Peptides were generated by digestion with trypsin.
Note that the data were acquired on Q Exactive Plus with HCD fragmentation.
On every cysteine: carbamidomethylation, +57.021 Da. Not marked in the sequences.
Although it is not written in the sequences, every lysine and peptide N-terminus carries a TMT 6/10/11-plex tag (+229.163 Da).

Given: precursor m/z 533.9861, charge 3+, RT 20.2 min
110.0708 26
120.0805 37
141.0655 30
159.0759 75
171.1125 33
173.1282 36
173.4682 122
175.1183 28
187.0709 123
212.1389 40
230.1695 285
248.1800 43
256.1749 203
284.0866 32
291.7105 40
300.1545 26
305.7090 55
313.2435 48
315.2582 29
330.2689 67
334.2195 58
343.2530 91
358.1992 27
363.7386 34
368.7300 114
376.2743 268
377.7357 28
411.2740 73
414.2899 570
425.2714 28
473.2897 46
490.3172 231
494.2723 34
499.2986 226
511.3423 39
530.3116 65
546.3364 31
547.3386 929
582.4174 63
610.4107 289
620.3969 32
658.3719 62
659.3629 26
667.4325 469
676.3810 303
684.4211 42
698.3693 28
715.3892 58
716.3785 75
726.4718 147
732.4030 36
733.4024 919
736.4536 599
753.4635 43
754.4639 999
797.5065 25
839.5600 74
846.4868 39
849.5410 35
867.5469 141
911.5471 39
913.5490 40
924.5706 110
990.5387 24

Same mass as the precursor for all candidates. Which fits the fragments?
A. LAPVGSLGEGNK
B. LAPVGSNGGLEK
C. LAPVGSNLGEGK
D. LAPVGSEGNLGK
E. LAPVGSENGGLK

A, sequence LAPVGSLGEGNK. Matched fragment ions of the b and y series: 15 for A, 9 for B, 9 for C, 9 for D and 9 for E.

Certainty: near certain, 99%
Ions assigned: {"internal GE-CO": 159.08, "internal LG": 171.11, "internal GE": 187.07, "whole tag": 230.17, "internal LGE": 300.15, "a1": 315.26, "b1": 343.25, "y5-H2O^2": 358.20, "y1": 376.27, "b2": 414.29, "y2-NH3": 473.29, "y2": 490.32, "b3": 511.34, "y3-NH3": 530.31, "y3": 547.34, "a4": 582.42, "b4": 610.41, "y4-H2O": 658.37, "b5": 667.43, "y4": 676.38, "y5-H2O": 715.39, "y5-NH3": 716.38, "a6": 726.47, "y5": 733.40, "b6-H2O": 736.45, "b6": 754.46, "y6": 846.49, "b7-H2O": 849.54, "b7": 867.55, "b8": 924.57, "y8": 990.54}